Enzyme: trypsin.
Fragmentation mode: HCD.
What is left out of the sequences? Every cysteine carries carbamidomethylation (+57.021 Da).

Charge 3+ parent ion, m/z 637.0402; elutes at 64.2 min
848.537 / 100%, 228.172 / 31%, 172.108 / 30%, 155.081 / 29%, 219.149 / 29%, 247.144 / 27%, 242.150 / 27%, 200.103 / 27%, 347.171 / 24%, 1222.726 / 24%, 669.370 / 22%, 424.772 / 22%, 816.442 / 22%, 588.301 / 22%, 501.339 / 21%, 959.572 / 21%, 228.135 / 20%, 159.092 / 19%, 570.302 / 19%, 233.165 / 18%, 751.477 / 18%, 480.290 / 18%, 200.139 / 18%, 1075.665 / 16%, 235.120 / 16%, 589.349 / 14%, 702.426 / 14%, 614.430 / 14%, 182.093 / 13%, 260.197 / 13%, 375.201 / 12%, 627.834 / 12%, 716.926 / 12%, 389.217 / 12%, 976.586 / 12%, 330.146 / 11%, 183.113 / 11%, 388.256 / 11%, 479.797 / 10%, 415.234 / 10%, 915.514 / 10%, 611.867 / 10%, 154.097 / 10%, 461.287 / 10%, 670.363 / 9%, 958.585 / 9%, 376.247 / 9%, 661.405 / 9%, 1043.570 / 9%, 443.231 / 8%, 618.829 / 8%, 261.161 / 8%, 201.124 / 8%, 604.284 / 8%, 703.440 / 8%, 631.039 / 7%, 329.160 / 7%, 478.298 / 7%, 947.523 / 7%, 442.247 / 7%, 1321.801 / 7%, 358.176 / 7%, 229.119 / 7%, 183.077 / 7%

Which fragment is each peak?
{"y(2)": 260.197, "y(3)": 388.256, "y(4)": 501.339, "y(5)": 614.430, "y(6)": 751.477, "y(6)^2": 376.247, "y(7)": 848.537, "y(7)^2": 424.772, "y(8)": 976.586, "y(9)": 1075.665, "y(10)": 1222.726, "y(10)^2": 611.867, "y(11)": 1321.801, "y(11)^2": 661.405, "b(2)": 200.103, "b(3)": 347.171, "y(8)-NH3": 959.572, "y(8)-NH3^2": 480.290, "y(12)-NH3^2": 716.926, "b(2)-H2O": 182.093, "b(2)-NH3": 183.077, "b(3)-H2O": 329.160, "b(3)-NH3": 330.146, "b(4)-H2O": 442.247, "b(4)-NH3": 443.231, "b(5)-H2O": 570.302, "b(6)-H2O": 669.370, "b(6)-NH3": 670.363, "b(7)-H2O": 816.442, "b(8)-H2O": 915.514, "b(9)-H2O": 1043.570, "a(2)": 172.108, "precursor-H2O^3": 631.039, "QV-CO internal": 200.139, "VF-CO internal": 219.149, "QV internal": 228.135, "FL-CO internal": 233.165, "PH internal": 235.120, "LQ internal": 242.150, "VF internal": 247.144, "FL internal": 261.161, "QVF internal": 375.201, "FLQ internal": 389.217, "PHII internal": 461.287, "PHIIQ internal": 589.349, "PHIIQL internal": 702.426}

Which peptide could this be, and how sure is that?
QAFLQVFVQPHIIQLK (confidence 99%)

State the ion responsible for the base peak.
m/z: 848.537 | Ion: y(7) | Description: the last 7 residues (PHIIQLK), charge 1+